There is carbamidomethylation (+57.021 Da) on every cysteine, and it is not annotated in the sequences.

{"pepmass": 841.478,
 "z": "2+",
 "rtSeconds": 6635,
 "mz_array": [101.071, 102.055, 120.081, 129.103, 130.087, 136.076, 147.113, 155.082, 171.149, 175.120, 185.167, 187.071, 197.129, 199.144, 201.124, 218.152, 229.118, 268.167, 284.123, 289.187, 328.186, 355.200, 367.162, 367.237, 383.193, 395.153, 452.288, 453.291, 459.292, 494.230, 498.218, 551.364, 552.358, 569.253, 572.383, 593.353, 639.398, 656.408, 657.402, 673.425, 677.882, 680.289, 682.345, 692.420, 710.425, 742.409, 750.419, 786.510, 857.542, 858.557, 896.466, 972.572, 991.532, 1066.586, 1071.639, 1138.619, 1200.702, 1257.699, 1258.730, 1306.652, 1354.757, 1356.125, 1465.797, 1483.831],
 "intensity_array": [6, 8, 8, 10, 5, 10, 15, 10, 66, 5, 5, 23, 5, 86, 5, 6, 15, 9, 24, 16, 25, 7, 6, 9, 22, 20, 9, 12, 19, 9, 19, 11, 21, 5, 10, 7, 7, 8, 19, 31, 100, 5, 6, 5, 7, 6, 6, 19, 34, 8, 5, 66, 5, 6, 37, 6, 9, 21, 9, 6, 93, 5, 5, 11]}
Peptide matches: {"VVEPGEVDALTLGLAAK": "90%"}
Modifications: none; Theoretical neutral mass: 1680.9298 Da; Residues whose order the peaks leave open: G5-E6, G13-L14
Assignments: imm. E = 102.055, y1-H2O = 129.103, y1-NH3 = 130.087, y1 = 147.113, internal PG = 155.082, a2 = 171.149, internal GE = 187.071, b2 = 199.144, y2-NH3 = 201.124, y2 = 218.152, internal VE = 229.118, internal EPG = 284.123, y3 = 289.187, b3 = 328.186, internal VEPG = 383.193, y5 = 459.292, internal PGEVD = 498.218, internal PGEVDA = 569.253, y6 = 572.383, y7 = 673.425, y14++ = 677.882, y15++ = 742.409, y8 = 786.510, y9 = 857.542, y10 = 972.572, y11 = 1071.639, y13 = 1257.699, y14 = 1354.757, y15-H2O = 1465.797

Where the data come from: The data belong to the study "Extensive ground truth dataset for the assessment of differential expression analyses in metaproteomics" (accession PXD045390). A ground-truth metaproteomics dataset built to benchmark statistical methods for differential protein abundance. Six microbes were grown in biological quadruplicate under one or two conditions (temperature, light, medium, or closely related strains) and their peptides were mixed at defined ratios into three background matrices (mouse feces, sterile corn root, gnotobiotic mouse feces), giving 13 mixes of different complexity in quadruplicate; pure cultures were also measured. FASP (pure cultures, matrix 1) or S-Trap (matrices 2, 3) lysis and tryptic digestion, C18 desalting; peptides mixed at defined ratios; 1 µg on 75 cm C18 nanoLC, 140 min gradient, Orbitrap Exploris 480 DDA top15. Protease: trypsin. Precursors were fragmented using HCD; instrument: Orbitrap Exploris 480.